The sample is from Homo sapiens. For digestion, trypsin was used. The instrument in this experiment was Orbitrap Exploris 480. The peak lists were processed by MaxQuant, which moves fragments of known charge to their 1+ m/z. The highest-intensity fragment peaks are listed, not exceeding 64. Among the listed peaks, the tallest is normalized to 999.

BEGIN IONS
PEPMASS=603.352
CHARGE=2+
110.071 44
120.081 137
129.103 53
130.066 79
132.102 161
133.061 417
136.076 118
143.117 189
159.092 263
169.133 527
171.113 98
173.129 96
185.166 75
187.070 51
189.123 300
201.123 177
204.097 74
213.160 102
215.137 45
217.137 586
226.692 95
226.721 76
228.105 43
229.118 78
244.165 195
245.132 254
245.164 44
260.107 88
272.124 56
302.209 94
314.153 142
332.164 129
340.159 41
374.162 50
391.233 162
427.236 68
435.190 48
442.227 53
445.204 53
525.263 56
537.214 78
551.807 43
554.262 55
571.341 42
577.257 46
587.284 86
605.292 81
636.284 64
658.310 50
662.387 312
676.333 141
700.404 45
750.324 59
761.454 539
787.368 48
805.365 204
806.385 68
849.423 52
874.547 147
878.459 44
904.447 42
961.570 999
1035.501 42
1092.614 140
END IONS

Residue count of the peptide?
The peptide has 11 residues.

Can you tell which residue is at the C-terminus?
K (lysine).

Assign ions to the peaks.
y9 961.570
a2 217.137
y7 761.454
y6 662.387
b2 245.132
y2 244.165
internal SI 201.123
y3 391.233
b3-H2O 314.153
y10 1092.614
Imm-F 120.081
b3 332.164
internal IV 213.160
internal SI-CO 173.129
internal IV-CO 185.166
b4-H2O 427.236
y1-H2O 129.103

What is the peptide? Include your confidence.
1. LMSIVSALFPK: secure, 99%

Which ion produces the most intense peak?
The ion observed at m/z 961.570 is y9. It represents the last 9 residues (SIVSALFPK), charge 1+.

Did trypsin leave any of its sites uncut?
There are none.